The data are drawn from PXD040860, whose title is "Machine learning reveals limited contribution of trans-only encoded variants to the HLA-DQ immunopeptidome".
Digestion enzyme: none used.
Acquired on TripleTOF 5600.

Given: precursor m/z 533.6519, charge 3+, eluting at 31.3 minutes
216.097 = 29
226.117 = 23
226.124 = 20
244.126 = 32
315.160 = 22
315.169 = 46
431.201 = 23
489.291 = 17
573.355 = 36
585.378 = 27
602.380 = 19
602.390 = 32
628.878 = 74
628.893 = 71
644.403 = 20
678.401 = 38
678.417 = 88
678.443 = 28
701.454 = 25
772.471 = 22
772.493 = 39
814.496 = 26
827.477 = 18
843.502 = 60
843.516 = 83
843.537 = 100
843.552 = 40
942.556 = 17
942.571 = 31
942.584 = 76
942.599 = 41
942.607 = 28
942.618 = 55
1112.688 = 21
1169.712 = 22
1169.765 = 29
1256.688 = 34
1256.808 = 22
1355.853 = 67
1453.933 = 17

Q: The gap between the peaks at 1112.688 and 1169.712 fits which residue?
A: The spacing of 57.024 matches glycine (G), whose residue mass is 57.021.

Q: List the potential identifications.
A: GSVVSGAVVAAVIWRK
Match probability: 99%
Runners-up: none in contention

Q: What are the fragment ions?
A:
int(SGA)	216.097
b3-H2O+	226.117
b3+	244.126
int(VSGA)	315.169
y3+	489.291
y11++	585.378
y4+	602.380
y12++	628.878
y13++	678.417
y5+	701.454
y6+	772.493
b10+	827.477
y7+	843.516
y8+	942.584
y10+	1112.688
y11+	1169.712
y13+	1355.853

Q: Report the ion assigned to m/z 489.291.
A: m/z: 489.291 | Ion: y3+ | Description: the last 3 residues (WRK), charge 1+

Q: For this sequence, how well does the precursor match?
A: Calculated m/z 533.6507 implies an error of +2.2 ppm.

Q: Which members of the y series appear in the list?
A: y3, y4, y5, y6, y7, y8, y10, y11, y12 and y13.

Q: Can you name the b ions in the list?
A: b3 and b10.